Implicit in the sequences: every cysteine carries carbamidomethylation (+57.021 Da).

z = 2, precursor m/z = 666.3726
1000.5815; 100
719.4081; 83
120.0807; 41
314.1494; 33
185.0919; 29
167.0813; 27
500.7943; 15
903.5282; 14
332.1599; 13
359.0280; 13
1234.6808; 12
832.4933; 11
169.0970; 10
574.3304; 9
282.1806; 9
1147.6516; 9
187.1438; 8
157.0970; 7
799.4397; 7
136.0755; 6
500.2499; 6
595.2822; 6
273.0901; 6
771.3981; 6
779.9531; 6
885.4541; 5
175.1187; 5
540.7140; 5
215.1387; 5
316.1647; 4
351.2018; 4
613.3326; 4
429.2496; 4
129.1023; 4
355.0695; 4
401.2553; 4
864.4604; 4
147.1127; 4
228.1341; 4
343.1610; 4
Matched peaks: 147.1127 (y1), 351.2018 (y3), 719.4081 (y7), 832.4933 (y8), 903.5282 (y9), 1000.5815 (y10), 500.7943 (y10++), 1147.6516 (y11), 574.3304 (y11++), 1234.6808 (y12), 185.0919 (b2), 332.1599 (b3), 500.2499 (b5), 613.3326 (b6), 129.1023 (y1-H2O), 167.0813 (b2-H2O), 314.1494 (b3-H2O), 157.0970 (a2), 169.0970 (int(PA)), 282.1806 (int(PAI)), 316.1647 (int(FPA)), 429.2496 (int(FPAI)), 120.0807 (immonium F)
Call: PSFPAIPSALGFK (confidence 0.99)
PTMs: none
Elemental formula: C65H98N14O16
Precursor error: +1.6 ppm
Matched intensity: 82%
Bond coverage: 8 of 12
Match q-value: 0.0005
From protein: Calpain-2 catalytic subunit (CAPN2, P17655)
Position in protein: 49-61
Species: Homo sapiens
Termini: one end was not made by the enzyme

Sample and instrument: Sample origin: Homo sapiens. Sample details: material: laser-microdissected glomeruli from FFPE kidney allograft biopsy. The peptides result from digestion with trypsin. The measurements were made on Orbitrap Fusion Lumos.